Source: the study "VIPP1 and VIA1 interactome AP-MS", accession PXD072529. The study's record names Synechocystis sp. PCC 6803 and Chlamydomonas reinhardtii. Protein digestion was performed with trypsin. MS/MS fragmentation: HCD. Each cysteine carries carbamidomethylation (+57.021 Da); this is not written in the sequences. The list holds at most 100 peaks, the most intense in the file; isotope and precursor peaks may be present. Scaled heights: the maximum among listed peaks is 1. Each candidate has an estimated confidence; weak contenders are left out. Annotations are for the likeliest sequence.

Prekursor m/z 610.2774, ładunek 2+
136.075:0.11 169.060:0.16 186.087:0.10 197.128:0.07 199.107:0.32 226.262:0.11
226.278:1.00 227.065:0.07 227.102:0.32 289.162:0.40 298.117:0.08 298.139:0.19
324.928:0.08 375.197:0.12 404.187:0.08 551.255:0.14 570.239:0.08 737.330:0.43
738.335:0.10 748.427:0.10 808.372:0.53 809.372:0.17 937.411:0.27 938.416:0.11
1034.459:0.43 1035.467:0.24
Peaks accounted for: 289.16: y2 +NR, 404.19: y3 +D, 551.26: y4 +F, 737.33: y5 +W, 808.37: y6 +A, 937.41: y7 +E, 1034.46: y8 +P, 186.09: b2 +AN, 169.06: b2-NH3, 199.11: PE-CO internal, 227.10: PE internal, 298.14: PEA internal, 738.34: y5 isotope, 809.37: y6 isotope, 938.42: y7 isotope, 1035.47: y8 isotope
Candidate sequences:
1) ANPEAWFDNR: firm
Elemental formula: C54H74N16O17
Mass error: -1.3 ppm
Share of listed intensity explained: 69%
Bond coverage: 7 of 9
Observed mass: 1218.540 Da
Order not fixed by the main ion series: A1-N2, N9-R10